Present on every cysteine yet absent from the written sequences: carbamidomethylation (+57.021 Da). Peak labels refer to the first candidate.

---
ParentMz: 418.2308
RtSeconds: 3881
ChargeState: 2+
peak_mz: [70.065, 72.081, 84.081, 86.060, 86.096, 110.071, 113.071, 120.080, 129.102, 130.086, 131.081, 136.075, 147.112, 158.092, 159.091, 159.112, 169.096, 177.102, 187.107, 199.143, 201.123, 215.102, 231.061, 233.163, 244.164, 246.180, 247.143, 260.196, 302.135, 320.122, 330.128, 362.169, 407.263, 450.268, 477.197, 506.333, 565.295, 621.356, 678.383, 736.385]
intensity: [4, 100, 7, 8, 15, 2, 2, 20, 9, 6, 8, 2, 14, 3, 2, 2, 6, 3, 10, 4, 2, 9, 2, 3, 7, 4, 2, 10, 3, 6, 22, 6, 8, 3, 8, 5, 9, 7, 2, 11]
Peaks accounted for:
y1 147.112
y2 260.196
y3 407.263
y4 506.333
y5 621.356
y6 736.385
b2 215.102
b3 330.128
y1-H2O 129.102
y1-NH3 130.086
a2 187.107
a3 302.135
int DD 231.061
int VF 247.143
int DVF 362.169
int DDVF 477.197
V immonium 72.081
K-NH3 immonium 84.081
L/I immonium 86.096
F immonium 120.080
First choice: VDDVFIK (confidence 0.99)
Modified residues: none
Molecular formula: C39H62N8O12
Monoisotopic mass: 834.4487 Da
Precursor mass error: -2.0 ppm
Share of listed intensity explained: 77%
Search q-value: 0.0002
Precursor neutral mass: 834.447 Da
Order taken from the database: none

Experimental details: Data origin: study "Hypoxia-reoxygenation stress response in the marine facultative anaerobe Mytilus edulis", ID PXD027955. The sample originates from Mytilus edulis. Experimental condition: material: digestive gland mitochondria; extract: phosphoprotein enrichment; treatment: normoxic control. Protease for the digest: trypsin. The measurements were made on Q Exactive.